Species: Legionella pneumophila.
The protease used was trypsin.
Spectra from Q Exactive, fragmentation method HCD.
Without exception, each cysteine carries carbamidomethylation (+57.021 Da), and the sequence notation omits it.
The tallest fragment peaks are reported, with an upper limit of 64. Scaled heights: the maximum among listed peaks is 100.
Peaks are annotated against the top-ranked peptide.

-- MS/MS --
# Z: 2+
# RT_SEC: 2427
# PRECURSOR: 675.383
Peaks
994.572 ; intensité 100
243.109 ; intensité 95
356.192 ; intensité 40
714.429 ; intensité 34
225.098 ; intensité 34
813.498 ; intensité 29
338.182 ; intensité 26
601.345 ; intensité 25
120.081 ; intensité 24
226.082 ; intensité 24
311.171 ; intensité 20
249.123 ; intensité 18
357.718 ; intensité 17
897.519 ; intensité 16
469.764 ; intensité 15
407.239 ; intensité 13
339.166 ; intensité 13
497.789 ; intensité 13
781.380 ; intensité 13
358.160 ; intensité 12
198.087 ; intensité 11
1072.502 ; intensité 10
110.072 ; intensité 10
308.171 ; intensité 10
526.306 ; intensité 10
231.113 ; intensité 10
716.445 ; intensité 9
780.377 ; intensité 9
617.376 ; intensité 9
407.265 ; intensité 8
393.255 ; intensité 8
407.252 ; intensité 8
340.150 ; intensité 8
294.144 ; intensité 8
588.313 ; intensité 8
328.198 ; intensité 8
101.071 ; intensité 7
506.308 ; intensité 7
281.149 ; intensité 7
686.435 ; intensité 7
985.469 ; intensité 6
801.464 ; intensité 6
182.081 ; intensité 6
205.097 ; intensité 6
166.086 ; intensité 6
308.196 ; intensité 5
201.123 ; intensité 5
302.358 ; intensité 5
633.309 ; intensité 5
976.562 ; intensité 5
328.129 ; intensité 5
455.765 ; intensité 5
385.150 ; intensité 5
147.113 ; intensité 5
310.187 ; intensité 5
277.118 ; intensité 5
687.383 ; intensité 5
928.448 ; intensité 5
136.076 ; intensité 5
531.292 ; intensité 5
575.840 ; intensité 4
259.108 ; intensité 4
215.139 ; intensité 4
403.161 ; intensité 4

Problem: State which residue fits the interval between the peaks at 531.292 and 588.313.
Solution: The separation is 57.021, consistent with glycine (G) at residue mass 57.021.

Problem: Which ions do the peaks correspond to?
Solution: 182.081 y1 | 281.149 y2 | 531.292 y4 | 588.313 y5 | 687.383 y6 | 897.519 y8 | 994.572 y9 | 497.789 y9²⁺ | 243.109 b2 | 356.192 b3 | 225.098 b2-H2O | 226.082 b2-NH3 | 338.182 b3-H2O | 339.166 b3-NH3 | 801.464 b8-H2O | 469.764 b9-H2O²⁺ | 526.306 b10-H2O²⁺ | 575.840 b11-H2O²⁺ | 101.071 a1 | 328.198 a3 | 308.171 int(GHL) | 308.196 int(IPP) | 407.239 int(LVGH) | 407.265 int(PPLV) | 601.345 int(PPLVGH) | 617.376 int(PLVGHL) | 110.072 imm H | 136.076 imm Y

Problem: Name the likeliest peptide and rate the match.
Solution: QNIPPLVGHLVY 99%